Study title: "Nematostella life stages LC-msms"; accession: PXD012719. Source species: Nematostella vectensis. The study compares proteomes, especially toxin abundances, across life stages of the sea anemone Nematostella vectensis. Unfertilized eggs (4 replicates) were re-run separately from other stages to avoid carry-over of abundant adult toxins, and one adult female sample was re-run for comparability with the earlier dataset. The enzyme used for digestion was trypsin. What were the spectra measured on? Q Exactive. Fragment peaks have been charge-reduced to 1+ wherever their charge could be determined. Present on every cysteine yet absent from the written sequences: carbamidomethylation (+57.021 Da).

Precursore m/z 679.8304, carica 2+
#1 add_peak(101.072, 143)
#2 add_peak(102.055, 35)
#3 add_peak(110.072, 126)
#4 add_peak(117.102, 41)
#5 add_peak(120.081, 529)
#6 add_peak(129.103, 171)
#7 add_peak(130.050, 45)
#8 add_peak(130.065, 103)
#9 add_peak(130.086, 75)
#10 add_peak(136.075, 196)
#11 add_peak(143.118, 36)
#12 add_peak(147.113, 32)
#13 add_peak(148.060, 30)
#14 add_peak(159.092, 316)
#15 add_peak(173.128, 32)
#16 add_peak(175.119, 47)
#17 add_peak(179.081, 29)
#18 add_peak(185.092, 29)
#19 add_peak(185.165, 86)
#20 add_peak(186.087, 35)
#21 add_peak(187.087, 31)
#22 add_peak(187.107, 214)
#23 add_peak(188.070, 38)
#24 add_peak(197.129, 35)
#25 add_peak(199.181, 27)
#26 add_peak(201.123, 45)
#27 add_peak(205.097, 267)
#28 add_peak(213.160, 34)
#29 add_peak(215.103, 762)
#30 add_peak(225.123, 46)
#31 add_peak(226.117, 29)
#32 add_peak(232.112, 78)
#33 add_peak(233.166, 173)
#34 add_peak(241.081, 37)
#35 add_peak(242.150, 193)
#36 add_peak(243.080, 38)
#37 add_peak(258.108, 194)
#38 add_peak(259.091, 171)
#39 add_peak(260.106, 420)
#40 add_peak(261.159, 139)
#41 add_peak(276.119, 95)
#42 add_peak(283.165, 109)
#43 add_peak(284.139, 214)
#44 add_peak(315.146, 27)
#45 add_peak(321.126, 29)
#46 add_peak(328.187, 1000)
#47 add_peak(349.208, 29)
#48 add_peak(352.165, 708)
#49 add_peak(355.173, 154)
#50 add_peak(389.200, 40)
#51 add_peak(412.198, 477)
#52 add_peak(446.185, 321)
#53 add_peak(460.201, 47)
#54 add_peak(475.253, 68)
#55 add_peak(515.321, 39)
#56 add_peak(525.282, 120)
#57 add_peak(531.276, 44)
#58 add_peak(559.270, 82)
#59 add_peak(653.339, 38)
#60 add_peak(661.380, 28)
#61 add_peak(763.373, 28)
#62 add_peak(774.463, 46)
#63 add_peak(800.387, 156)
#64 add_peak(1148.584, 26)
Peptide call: VCWLPWQLQE, 99%
PTMs: only the fixed ones
Explained intensity: 32%
Observed mass: 1357.646 Da
Matched peaks:
y1	148.060
y2	276.119
y3	389.200
y6	800.387
b2	260.106
b3	446.185
b4	559.270
y1-18	130.050
y2-18	258.108
y2-17	259.091
a2	232.112
a4	531.276
internal PWQ	412.198
internal CWL	460.201
internal LPWQ	525.282
internal PWQLQ	653.339
Q immonium	101.072
E immonium	102.055
W immonium	159.092